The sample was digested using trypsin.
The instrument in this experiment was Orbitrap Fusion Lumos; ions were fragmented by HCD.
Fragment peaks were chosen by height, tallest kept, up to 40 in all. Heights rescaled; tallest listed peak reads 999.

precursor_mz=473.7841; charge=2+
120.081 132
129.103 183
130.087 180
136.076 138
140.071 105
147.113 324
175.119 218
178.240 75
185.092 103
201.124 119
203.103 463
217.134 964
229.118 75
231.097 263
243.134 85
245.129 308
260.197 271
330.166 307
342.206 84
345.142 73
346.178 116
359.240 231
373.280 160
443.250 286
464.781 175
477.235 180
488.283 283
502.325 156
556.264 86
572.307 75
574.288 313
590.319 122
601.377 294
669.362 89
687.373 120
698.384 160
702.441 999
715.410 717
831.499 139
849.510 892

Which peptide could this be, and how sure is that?
PFTVEIIK
Estimated probability: 99%

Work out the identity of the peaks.
imm(F) at 120.081 | y1-H2O at 129.103 | y1-NH3 at 130.087 | y1 at 147.113 | TV internal at 201.124 | a2 at 217.134 | VE internal at 229.118 | EI internal at 243.134 | b2 at 245.129 | y2 at 260.197 | TVE internal at 330.166 | b3 at 346.178 | y3 at 373.280 | TVEI internal at 443.250 | p-H2O++ at 464.781 | FTVE internal at 477.235 | y4 at 502.325 | b5 at 574.288 | b6-H2O at 669.362 | b6 at 687.373 | y6 at 702.441 | y7-H2O at 831.499 | y7 at 849.510